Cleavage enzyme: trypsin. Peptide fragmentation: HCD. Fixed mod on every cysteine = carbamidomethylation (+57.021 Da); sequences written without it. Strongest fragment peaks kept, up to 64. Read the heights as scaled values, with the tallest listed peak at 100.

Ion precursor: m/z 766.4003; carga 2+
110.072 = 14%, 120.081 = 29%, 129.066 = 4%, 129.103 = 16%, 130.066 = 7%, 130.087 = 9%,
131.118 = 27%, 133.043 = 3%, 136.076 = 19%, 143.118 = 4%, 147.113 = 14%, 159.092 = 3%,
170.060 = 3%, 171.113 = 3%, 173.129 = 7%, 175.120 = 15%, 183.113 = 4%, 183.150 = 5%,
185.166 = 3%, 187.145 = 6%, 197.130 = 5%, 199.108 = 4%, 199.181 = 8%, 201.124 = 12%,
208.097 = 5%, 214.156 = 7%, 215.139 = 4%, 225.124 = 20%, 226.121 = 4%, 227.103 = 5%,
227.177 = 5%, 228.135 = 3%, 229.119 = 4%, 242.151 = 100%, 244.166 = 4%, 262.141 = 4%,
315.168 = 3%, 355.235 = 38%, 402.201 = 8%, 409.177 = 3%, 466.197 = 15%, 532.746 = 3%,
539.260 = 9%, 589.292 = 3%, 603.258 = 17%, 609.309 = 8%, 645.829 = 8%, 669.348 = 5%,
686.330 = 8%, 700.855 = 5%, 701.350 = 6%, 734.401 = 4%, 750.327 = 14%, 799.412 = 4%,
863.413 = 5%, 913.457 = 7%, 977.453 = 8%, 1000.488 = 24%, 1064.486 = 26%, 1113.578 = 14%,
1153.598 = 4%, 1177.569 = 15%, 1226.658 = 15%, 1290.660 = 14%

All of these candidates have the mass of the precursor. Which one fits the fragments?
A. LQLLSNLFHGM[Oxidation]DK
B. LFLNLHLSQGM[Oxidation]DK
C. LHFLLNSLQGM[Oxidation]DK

Candidate A.

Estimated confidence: 99%
Ions assigned:
- y1, 147.113
- y2, 262.141
- y3, 409.177
- y4, 466.197
- y5, 603.258
- y6, 750.327
- y7, 863.413
- y8, 977.453
- y9, 1064.486
- y9++, 532.746
- y10, 1177.569
- y10++, 589.292
- y11, 1290.660
- y11++, 645.829
- b2, 242.151
- b3, 355.235
- y1-H2O, 129.103
- y1-NH3, 130.087
- y4-CH4SO, 402.201
- y5-CH4SO, 539.260
- y6-CH4SO, 686.330
- y7-CH4SO, 799.412
- y8-CH4SO, 913.457
- y9-CH4SO, 1000.488
- y10-CH4SO, 1113.578
- y11-CH4SO, 1226.658
- y12-H2O++, 700.855
- y12-NH3++, 701.350
- b2-NH3, 225.124
- a2, 214.156
- prec-CH4SO++, 734.401
- internal LS-CO, 173.129
- internal LS-H2O, 183.113
- internal LL-CO, 199.181
- internal LS, 201.124
- internal LL, 227.177
- internal NL, 228.135
- internal LSN, 315.168
- imm(H), 110.072
- imm(F), 120.081